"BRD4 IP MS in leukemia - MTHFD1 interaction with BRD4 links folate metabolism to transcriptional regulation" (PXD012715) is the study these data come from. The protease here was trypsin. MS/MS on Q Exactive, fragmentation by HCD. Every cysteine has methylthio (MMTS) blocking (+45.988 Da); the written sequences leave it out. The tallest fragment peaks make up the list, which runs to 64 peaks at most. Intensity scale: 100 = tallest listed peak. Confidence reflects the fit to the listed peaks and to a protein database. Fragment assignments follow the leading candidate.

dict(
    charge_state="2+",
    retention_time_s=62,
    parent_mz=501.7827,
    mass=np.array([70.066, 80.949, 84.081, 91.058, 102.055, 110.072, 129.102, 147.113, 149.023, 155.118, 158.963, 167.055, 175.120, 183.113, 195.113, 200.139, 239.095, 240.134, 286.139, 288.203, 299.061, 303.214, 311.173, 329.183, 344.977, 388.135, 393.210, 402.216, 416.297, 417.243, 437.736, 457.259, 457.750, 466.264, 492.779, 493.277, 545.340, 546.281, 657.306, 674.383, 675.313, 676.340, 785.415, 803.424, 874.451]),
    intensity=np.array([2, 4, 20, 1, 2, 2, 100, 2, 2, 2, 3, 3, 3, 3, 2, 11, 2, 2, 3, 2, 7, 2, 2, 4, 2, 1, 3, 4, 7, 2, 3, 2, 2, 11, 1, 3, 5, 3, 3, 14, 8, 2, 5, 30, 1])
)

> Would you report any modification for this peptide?
No, there is none to report.

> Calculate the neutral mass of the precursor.
M = (m/z − 1.00728) × 2 = 1001.551 Da.

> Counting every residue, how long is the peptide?
The peptide has 8 residues.

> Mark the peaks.
| m/z | ion |
|---|---|
| 175.12 | y1 |
| 417.24 | y3 |
| 545.34 | y4 |
| 674.38 | y5 |
| 803.42 | y6 |
| 402.22 | y6++ |
| 437.74 | y7++ |
| 200.14 | b2 |
| 329.18 | b3 |
| 785.42 | y6-H2O |
| 393.21 | y6-H2O++ |
| 183.11 | b2-NH3 |
| 311.17 | b3-H2O |
| 492.78 | prec-H2O++ |
| 84.08 | imm. K-NH3 |
| 102.06 | imm. E |

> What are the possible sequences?
#1 KAEEKLER (high)

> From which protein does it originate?
Nucleolar complex protein 3 homolog (NOC3L, Q8WTT2), residues 466 to 473.

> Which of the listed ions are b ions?
b2 and b3.

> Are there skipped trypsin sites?
n = 2; after K1 and K5.